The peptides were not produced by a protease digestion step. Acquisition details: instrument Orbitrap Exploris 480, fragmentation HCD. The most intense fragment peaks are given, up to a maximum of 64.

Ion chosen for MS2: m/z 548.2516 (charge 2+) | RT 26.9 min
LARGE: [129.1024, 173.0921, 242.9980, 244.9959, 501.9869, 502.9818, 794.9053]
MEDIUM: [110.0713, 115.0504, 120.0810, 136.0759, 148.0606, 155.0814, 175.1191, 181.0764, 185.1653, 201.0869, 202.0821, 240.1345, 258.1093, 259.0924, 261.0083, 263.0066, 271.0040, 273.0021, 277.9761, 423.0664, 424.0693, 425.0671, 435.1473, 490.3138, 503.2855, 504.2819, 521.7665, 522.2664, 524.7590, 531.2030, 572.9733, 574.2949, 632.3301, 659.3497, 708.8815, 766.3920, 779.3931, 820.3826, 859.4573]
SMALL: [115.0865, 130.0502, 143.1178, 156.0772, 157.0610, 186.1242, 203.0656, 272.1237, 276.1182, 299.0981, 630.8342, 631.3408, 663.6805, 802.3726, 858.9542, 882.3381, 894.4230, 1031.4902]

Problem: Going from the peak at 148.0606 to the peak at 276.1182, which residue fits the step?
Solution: The residue mass of glutamine (Q) is 128.0586, which matches the gap of 128.0576.

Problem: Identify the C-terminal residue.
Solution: Glutamate (E)

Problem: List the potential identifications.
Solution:
  GGSDFEKVQE [0.99]

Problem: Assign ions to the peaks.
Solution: y1 at 148.0606; y2 at 276.1182; y4 at 503.2855; y5 at 632.3301; y6 at 779.3931; y7 at 894.4230; b2 at 115.0504; b3 at 202.0821; b8 at 820.3826; y1-H2O at 130.0502; y2-H2O at 258.1093; y2-NH3 at 259.0924; b4-H2O at 299.0981; b8-H2O at 802.3726; Imm-F at 120.0810

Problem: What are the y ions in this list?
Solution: y1, y2, y4, y5, y6 and y7.